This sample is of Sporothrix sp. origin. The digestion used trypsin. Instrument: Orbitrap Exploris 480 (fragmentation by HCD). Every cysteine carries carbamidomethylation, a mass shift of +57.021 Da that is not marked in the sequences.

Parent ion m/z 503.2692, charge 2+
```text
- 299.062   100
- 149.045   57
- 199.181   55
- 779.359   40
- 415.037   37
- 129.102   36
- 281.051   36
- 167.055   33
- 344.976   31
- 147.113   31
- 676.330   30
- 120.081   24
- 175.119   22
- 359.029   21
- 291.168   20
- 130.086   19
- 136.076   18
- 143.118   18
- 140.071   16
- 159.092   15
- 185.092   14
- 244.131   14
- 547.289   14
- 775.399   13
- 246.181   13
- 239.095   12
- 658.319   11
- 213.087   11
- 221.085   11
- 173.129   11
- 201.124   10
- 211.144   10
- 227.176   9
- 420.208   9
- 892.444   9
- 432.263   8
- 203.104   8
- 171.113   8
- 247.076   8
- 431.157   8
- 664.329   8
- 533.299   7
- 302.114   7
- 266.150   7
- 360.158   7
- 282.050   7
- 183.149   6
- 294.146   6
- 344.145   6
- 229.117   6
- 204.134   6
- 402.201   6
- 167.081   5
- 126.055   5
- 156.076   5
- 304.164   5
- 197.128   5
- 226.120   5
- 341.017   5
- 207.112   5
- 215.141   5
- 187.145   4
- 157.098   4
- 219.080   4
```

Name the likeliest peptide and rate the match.
LIDMLESGK 99%

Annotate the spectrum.
147.113: y(1) +K; 204.134: y(2) +G; 291.168: y(3) +S; 420.208: y(4) +E; 533.299: y(5) +L; 664.329: y(6) +M; 779.359: y(7) +D; 892.444: y(8) +I; 227.176: b(2) +LI; 129.102: y(1)-H2O; 130.086: y(1)-NH3; 402.201: y(4)-H2O; 199.181: a(2); 360.158: int(IDM)

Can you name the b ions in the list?
b2.

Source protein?
RNA helicase (DBP2, A0ABP0D544, Sporothrix epigloea), residues 255 to 263.

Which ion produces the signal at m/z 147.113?
The peak at m/z 147.113 is assigned to y(1), which represents the last residue (K), charge 1+.